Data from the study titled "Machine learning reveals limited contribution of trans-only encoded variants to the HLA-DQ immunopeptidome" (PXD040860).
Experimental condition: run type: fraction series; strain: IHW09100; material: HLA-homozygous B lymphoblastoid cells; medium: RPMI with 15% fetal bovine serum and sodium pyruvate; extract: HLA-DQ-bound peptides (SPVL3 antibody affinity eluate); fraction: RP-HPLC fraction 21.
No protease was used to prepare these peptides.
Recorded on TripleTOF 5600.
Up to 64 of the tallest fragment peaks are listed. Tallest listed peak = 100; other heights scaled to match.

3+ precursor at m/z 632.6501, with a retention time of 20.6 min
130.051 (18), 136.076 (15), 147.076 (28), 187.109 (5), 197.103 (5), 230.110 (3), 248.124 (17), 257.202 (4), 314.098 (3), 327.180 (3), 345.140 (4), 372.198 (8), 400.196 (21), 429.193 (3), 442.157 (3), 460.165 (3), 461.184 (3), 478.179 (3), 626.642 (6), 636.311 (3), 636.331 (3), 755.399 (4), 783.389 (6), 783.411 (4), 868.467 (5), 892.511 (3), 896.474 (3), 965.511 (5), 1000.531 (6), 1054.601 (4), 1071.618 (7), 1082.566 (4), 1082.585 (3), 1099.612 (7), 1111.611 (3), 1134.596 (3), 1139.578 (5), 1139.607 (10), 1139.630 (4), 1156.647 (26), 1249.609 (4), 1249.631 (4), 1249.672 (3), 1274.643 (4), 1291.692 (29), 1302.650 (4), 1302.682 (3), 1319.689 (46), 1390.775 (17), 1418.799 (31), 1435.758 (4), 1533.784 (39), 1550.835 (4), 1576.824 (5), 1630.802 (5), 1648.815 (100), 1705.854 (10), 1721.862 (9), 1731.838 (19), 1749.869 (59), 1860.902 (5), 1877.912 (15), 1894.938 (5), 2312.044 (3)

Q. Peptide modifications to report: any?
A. The answer is no.

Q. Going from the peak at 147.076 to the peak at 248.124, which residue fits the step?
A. A gap of 101.048 fits threonine (T), residue mass 101.048.

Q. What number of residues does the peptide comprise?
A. It contains 17 residues.

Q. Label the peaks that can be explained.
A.
1648.815,b15+
1749.869,b16+
1319.689,b12+
1533.784,b14+
1291.692,a12+
147.076,y1+
1156.647,b11+
400.196,b4+
1731.838,b16-H2O+
130.051,y1-NH3+
248.124,y2+
136.076,b3++
1139.607,b11-NH3+
1721.862,a16+
372.198,a4+
1099.612,b10+
1071.618,a10+
1000.531,b9+
626.642,precursor-H2O+++
783.389,b7-NH3+
197.103,b2-NH3+
1630.802,b15-H2O+
187.109,internal SV
345.140,y3-H2O+
1082.566,b10-NH3+
1302.650,b12-NH3+
327.180,b6++
896.474,b8-NH3+
636.331,b6-NH3+
478.179,y4+
230.110,y2-H2O+
460.165,y4-H2O+

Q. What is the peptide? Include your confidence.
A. GRGEPRFISVGYVDDTQ (99%)

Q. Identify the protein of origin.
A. HLA class I histocompatibility antigen, B alpha chain (HLA-B, P01889), residues 40 to 56 (not unique: other genes encoding it, 2).

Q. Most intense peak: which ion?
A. The signal at m/z 1648.815 corresponds to b15+, namely the first 15 residues (GRGEPRFISVGYVDD), charge 1+.

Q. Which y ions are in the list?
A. y1, y2 and y4.